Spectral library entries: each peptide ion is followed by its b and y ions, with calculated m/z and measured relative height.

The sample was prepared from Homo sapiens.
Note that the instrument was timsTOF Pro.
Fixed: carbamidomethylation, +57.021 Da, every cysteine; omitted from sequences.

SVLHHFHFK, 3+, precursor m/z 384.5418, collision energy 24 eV
358.187 64 "y5++"
426.717 49 "y6++"
431.240 69 "y3+"
437.251 100 "b4+"
578.309 38 "y4+"
715.367 69 "y5+"
721.378 14 "b6+"

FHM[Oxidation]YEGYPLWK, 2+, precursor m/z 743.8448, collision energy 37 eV
285.135 63 "b2+"
333.192 61 "y2+"
432.170 85 "b3+"
446.276 63 "y3+"
543.329 100 "y4+"
595.233 82 "b4+"
706.392 63 "y5+"
724.276 48 "b5+"
763.414 25 "y6+"
781.297 64 "b6+"
892.456 33 "y7+"
944.361 100 "b7+"
1041.413 20 "b8+"
1055.520 31 "y8+"
1154.498 37 "b9+"
1202.555 10 "y9+"

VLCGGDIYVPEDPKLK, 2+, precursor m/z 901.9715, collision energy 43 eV
260.197 23 "y2+"
373.190 41 "b3+"
388.292 45 "y3+"
430.212 31 "b4+"
485.345 85 "y4+"
600.372 40 "y5+"
602.260 72 "b6+"
715.344 53 "b7+"
729.414 45 "y6+"
826.467 100 "y7+"
878.408 37 "b8+"
925.535 38 "y8+"
977.476 36 "b9+"
1088.599 33 "y9+"
1201.683 15 "y10+"
1373.731 33 "y12+"
1430.753 33 "y13+"

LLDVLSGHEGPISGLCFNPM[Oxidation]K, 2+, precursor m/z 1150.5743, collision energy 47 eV
391.201 64 "y3+"
441.271 58 "b4+"
505.244 45 "y4+"
554.355 62 "b5+"
641.387 15 "b6+"
652.312 14 "y5+"
698.408 12 "b7+"
812.343 58 "y6+"
835.467 27 "b8+"
964.510 79 "b9+"
1021.531 14 "b10+"
1069.480 100 "y9+"
1118.584 30 "b11+"
1318.700 14 "b13+"
1336.639 34 "y12+"
1659.762 26 "y15+"

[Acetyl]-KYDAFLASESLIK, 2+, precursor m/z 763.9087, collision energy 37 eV
260.197 33 "y2+"
334.176 54 "b2+"
373.281 31 "y3+"
449.203 42 "b3+"
460.313 79 "y4+"
520.240 85 "b4+"
589.356 17 "y5+"
667.309 56 "b5+"
676.388 69 "y6+"
747.425 100 "y7+"
780.393 31 "b6+"
851.430 30 "b7+"
860.509 40 "y8+"
1007.577 30 "y9+"
1067.504 28 "b9+"
1078.614 18 "y10+"
1154.536 31 "b10+"
1193.641 39 "y11+"
1267.620 16 "b11+"
1356.705 36 "y12+"
1380.705 7 "b12+"

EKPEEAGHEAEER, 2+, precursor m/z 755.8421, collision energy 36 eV
504.241 39 "y4+"
633.284 38 "y5+"
684.320 65 "b6+"
770.343 22 "y6+"
827.364 48 "y7+"
878.400 52 "b8+"
898.401 100 "y8+"
1027.444 12 "y9+"
1078.480 57 "b10+"
1207.523 48 "b11+"
1253.539 12 "y11+"

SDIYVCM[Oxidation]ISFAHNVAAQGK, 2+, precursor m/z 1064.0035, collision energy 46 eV
204.134 8 "y2+"
316.150 100 "b3+"
332.193 54 "y3+"
403.230 66 "y4+"
474.267 87 "y5+"
479.214 79 "b4+"
573.336 41 "y6+"
578.282 61 "b5+"
687.378 12 "y7+"
738.313 41 "b6+"
824.437 70 "y8+"
885.348 8 "b7+"
895.474 27 "y9+"
998.432 33 "b8+"
1042.543 27 "y10+"
1085.464 17 "b9+"
1129.575 32 "y11+"
1242.659 16 "y12+"
1549.725 14 "y14+"